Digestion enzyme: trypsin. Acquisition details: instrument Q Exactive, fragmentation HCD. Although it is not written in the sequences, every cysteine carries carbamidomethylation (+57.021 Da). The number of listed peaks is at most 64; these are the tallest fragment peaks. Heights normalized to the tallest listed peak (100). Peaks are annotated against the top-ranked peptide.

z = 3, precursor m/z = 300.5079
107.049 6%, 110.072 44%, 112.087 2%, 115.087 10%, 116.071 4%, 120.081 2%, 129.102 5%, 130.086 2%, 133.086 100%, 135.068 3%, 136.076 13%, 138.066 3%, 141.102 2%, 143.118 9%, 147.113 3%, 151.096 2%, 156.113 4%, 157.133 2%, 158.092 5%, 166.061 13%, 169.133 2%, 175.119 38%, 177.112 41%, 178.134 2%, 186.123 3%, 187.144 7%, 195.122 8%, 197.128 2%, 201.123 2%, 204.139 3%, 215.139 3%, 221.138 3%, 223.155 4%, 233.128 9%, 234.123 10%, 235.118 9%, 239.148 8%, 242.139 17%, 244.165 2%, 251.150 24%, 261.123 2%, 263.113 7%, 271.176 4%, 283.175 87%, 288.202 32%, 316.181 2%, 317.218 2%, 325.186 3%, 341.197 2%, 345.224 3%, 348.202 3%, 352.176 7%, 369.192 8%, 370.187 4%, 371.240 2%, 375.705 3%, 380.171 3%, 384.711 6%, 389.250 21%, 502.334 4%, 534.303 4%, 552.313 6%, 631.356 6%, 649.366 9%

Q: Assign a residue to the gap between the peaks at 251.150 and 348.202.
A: For a gap of 97.052, the match is proline (P), with residue mass 97.053.

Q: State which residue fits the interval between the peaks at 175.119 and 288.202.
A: The spacing of 113.083 matches leucine or isoleucine (L/I), whose residue mass is 113.084.

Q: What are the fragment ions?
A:
175.119: y(1)+
288.202: y(2)+
389.250: y(3)+
552.313: y(4)+
649.366: y(5)+
325.186: y(5)++
251.150: b(2)+
348.202: b(3)+
158.092: y(1)-NH3+
271.176: y(2)-NH3+
371.240: y(3)-H2O+
186.123: y(3)-H2O++
534.303: y(4)-H2O+
631.356: y(5)-H2O+
316.181: y(5)-H2O++
384.711: y(6)-H2O++
223.155: a(2)+
110.072: imm. H
112.087: imm. R-NH3
136.076: imm. Y

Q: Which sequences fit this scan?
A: {"IHPYTIR": 0.99}